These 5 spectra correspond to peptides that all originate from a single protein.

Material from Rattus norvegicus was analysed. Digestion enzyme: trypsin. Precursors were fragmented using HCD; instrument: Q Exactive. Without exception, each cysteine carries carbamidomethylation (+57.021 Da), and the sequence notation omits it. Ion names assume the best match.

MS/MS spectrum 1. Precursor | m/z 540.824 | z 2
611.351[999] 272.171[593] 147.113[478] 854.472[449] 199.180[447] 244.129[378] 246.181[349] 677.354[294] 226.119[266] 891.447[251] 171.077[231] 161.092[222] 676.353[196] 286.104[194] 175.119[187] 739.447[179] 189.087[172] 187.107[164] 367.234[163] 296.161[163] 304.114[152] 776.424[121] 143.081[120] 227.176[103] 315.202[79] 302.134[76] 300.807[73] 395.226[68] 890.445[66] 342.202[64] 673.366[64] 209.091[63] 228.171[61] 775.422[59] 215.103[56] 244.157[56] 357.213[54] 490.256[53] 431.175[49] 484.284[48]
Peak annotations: y1 +R at 175.119, y2 +P at 272.171, y5 +PIE at 611.351, y6 +K at 739.447, y7 +D at 854.472, y8++ +I at 484.284, b2 +II at 227.176, b3 +D at 342.202, a2 at 199.180, internal IDK at 357.213
Match: IIDKPIEPR
ID confidence: high

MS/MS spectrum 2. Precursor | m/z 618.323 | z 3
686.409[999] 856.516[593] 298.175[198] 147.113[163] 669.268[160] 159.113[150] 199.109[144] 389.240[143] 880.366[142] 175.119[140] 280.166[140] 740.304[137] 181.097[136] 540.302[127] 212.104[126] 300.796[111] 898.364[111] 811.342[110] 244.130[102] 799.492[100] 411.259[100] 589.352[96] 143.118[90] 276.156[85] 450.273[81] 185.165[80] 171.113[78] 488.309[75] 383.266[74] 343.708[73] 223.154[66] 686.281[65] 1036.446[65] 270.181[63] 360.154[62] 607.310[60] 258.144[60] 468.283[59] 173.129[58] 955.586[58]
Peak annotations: y1 +K at 147.113, y2 +E at 276.156, y3 +L at 389.240, y4 +V at 488.309, y5 +T at 589.352, y6 +P at 686.409, y6++ at 343.708, y7 +L at 799.492, y8 +G at 856.516, y9 +V at 955.586, b3 +GGP at 212.104, b6 +M[Oxidation]FY at 669.268, b7 +A at 740.304, b8 +A at 811.342, y2-H2O at 258.144, b9-H2O at 880.366, b11-H2O at 1036.446, internal GL-CO at 143.118, internal GL at 171.113, internal PT-H2O at 181.097, internal PT at 199.109, internal SVG at 244.130, internal VGL at 270.181, internal PTV-H2O at 280.166, internal PTV at 298.175, internal LPTV at 411.259, internal PTVLE at 540.302
Match: GGPM[Oxidation]FYAASVGLPTVLEK
ID confidence: high

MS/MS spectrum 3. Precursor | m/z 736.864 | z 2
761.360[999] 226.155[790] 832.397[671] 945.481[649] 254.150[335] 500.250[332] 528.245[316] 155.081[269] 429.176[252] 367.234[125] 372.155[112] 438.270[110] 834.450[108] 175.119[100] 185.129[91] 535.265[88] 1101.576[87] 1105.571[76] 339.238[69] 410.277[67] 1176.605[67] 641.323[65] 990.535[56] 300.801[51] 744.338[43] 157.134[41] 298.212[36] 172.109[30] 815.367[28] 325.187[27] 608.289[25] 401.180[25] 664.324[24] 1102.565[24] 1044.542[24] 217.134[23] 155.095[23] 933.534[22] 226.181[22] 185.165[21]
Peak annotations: y1 +R at 175.119, y4 +TCV at 535.265, y6 +PE at 761.360, y7 +A at 832.397, y8 +L at 945.481, y9 +V at 1044.542, y10 +G at 1101.576, b3 +[Gln->pyro-Glu]-QYP at 372.155, b4 +G at 429.176, b5 +V at 528.245, b6 +L at 641.323, y6-NH3 at 744.338, y7-NH3 at 815.367, a4 at 401.180, a5 at 500.250, internal PG at 155.081, internal PGV at 254.150, internal PGVL at 367.234, internal PGVLA at 438.270
Match: [Gln->pyro-Glu]-QYPGVLAPETCVR
ID confidence: high
Looks chimeric with: LALADGVTMQVTVR (2+, m/z 737.41): b2 at 185.129, b3 at 298.212, y7 at 834.450, y9 at 990.535, y10 at 1105.571, y11 at 1176.605

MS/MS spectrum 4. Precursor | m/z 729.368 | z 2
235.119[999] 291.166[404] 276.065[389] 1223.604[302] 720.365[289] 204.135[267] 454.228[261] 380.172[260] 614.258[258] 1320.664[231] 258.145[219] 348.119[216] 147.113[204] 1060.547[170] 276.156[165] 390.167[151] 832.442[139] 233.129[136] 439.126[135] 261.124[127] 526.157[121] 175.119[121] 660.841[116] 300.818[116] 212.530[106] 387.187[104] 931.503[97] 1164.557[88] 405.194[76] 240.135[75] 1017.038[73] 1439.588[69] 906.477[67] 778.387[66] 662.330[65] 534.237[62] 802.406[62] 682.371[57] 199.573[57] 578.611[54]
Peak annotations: y1 +K at 147.113, y2 +E at 276.156, y3 +E at 405.194, y4 +E at 534.237, y5 +K at 662.330, y7 +GI at 832.442, y8 +V at 931.503, y9 +E at 1060.547, y10 +Y at 1223.604, y11 +P at 1320.664, y11++ at 660.841, b2 +HP at 235.119, y2-H2O at 258.145, y3-H2O at 387.187, b3-H2O at 380.172, b7-H2O at 778.387, b8-H2O at 906.477, b10-H2O at 1164.557, precursor-H2O++ at 720.365, internal PY-CO at 233.129, internal PY at 261.124, internal PYE at 390.167
Match: HPYEVGIKEEEK
ID confidence: high

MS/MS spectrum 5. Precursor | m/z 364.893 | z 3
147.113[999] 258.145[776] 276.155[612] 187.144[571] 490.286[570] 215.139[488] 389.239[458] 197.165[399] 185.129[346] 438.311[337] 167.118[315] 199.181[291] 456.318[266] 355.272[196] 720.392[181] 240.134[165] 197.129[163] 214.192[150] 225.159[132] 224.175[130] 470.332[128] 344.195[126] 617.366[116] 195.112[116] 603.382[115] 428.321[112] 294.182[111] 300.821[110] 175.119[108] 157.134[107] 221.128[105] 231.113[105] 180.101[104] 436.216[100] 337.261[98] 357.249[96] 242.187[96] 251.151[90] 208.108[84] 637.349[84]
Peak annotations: y1 +K at 147.113, y2 +E at 276.155, y3 +L at 389.239, y4 +T at 490.286, y5 +F at 637.349, b2 +KI at 242.187, b3 +I at 355.272, b4 +T at 456.318, b5 +F at 603.382, y2-H2O at 258.145, y6-H2O at 720.392, b2-H2O at 224.175, b2-NH3 at 225.159, b3-H2O at 337.261, b4-H2O at 438.311, a2 at 214.192, a4 at 428.321, internal IT-CO at 187.144, internal IT-H2O at 197.129, internal IT at 215.139
Match: KIITFTLEK
ID confidence: high

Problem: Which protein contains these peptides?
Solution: Peroxisomal bifunctional enzyme (Ehhadh, P07896).

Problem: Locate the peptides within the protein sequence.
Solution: IIDKPIEPR (187-195), QYPGVLAPETCVR (222-234), HPYEVGIKEEEK (242-253), KIITFTLEK (337-345), GGPMFYAASVGLPTVLEK (660-677).

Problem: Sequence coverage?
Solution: 61 of the 722 residues, or 8%.